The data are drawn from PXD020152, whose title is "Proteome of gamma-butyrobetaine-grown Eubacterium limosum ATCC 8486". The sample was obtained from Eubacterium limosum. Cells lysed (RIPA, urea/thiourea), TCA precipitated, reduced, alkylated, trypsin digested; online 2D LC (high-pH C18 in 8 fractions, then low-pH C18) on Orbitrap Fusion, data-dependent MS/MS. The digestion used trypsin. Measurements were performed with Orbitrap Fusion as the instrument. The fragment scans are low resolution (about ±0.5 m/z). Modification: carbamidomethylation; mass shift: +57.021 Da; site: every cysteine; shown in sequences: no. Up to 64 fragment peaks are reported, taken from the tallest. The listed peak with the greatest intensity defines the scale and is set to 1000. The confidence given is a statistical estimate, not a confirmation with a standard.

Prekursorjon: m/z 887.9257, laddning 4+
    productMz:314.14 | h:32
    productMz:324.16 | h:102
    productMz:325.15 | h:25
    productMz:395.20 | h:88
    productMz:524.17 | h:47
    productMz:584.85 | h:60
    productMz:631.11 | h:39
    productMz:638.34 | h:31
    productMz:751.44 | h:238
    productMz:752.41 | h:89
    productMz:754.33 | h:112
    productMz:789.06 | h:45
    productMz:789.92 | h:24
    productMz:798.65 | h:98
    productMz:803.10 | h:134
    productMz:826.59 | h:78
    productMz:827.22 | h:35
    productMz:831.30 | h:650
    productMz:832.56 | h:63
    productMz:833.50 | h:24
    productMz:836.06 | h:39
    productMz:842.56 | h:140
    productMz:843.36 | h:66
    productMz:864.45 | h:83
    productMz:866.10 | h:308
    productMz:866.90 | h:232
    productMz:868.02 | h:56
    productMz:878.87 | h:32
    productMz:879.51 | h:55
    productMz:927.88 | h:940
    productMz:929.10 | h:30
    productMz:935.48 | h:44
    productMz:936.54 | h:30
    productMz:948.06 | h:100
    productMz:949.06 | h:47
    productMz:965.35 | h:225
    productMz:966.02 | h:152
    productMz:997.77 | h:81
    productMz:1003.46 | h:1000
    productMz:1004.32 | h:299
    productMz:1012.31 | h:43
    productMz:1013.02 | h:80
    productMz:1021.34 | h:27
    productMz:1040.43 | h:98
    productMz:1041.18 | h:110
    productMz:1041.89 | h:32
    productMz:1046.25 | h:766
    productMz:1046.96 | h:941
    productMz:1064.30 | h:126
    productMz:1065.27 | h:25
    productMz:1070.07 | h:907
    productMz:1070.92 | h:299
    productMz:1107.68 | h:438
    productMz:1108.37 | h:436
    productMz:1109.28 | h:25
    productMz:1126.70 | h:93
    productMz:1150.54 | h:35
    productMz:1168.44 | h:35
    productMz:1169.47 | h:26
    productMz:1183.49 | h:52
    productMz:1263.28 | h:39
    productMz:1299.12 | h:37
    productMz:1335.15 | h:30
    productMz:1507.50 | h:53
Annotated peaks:
mz,ion
631.11,y10²⁺
832.56,y14²⁺
948.06,y16²⁺
1012.31,y17²⁺
1126.70,y19²⁺
1263.28,y21²⁺
842.56,y21³⁺
866.10,y22³⁺
927.88,y24³⁺
965.35,y25³⁺
1046.25,y27³⁺
1070.07,y28³⁺
1107.68,y29³⁺
395.20,b4-H2O
524.17,b5-H2O
638.34,b6-H2O
864.45,b8-H2O
935.48,b9-H2O
324.16,b3-H2O or y5²⁺
751.44,b7-H2O or y19³⁺
1003.46,y26³⁺ or y17-H2O²⁺
Likeliest peptide: EVLAENLLAACLDLECASSNDQTFTHSDLRR
Confidence in the match: 98%
Mods: only the fixed ones
Theoretical neutral mass: 3547.6671 Da
Explained intensity: 53%
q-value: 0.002
Source protein: Propanediol dehydratase (pduC, A0AAC9QSZ4)
Location: 315-345
Taxon: Eubacterium limosum
Precursor neutral mass: 3547.674 Da
Residues whose order the peaks leave open: E1-V2, E5-N6, L8-A9, C11-L12, D13-L14, C16-A17, S18-D21, Q22-R31